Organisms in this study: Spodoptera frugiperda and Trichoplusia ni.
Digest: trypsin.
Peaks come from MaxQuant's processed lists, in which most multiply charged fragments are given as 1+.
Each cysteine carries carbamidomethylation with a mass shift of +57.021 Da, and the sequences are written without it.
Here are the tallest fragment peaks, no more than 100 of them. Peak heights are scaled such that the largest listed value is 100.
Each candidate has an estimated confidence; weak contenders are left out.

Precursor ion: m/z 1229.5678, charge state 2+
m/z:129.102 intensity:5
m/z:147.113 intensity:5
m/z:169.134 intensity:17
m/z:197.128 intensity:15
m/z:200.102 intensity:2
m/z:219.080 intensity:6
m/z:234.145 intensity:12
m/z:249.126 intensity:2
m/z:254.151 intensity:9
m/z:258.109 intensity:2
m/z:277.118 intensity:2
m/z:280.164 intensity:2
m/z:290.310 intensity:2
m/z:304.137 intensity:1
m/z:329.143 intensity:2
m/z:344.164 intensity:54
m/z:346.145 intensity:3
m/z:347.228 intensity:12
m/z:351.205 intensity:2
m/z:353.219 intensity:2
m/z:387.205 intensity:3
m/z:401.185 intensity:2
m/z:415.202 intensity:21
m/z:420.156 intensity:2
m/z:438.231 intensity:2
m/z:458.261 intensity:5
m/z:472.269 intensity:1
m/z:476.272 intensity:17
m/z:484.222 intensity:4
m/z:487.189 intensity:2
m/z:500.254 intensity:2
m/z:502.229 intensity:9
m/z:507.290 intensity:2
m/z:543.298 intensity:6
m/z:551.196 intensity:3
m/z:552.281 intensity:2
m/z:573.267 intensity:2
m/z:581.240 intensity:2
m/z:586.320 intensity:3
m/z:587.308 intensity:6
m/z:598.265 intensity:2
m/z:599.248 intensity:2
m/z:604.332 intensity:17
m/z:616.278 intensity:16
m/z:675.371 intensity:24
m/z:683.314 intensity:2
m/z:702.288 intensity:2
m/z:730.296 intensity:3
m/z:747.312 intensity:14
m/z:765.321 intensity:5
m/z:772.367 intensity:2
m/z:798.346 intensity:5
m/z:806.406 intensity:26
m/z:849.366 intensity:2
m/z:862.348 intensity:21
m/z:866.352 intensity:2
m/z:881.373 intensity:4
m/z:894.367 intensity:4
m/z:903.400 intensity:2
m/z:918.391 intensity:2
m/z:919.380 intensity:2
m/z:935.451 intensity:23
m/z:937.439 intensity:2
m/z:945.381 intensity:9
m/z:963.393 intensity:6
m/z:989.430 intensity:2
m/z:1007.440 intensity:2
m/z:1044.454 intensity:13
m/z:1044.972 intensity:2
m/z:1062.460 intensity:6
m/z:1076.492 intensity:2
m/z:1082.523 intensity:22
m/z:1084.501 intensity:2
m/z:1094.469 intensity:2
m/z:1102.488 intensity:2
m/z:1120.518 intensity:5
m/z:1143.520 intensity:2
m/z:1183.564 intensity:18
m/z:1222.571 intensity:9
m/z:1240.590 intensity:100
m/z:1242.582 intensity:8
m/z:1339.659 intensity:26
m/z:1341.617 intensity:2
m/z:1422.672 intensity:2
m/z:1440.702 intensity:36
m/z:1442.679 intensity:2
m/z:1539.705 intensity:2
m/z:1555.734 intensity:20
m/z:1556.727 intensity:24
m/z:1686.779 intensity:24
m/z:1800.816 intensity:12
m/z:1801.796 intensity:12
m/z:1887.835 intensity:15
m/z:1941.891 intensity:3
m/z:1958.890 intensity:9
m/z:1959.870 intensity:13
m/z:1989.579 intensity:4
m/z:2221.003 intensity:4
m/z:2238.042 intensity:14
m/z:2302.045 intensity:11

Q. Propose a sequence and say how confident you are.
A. GVPVM[Oxidation]ASNMDTVGTFEMAQELSK
Assignment confidence: very strong, 99%

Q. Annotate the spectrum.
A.
y1 147.113
y2 234.145
y3 347.228
y4 476.272
y5 604.332
y6 675.371
y7 806.406
y8 935.451
y9 1082.523
y10 1183.564
y11 1240.590
y12 1339.659
y13 1440.702
y14 1555.734
y15 1686.779
y16 1800.816
y17 1887.835
y18 1958.890
y21 2302.045
b3 254.151
b4 353.219
b5 500.254
b8 772.367
b9 903.400
y4-H2O 458.261
y5-H2O 586.320
y5-NH3 587.308
y11-H2O 1222.571
y19-H2O++ 1044.454
y21-CH4SO 2238.042
b6-CH4SO 507.290
a2 129.102
int. VP-CO 169.134
int. VP 197.128
int. AQ 200.102
int. M[Oxidation]A 219.080
int. TF 249.126
int. QE 258.109
int. FE 277.118
int. PVM[Oxidation] 344.164
int. PVM[Oxidation]A 415.202
int. M[Oxidation]ASN 420.156
int. PVM[Oxidation]ASN 616.278
y14 13C 1556.727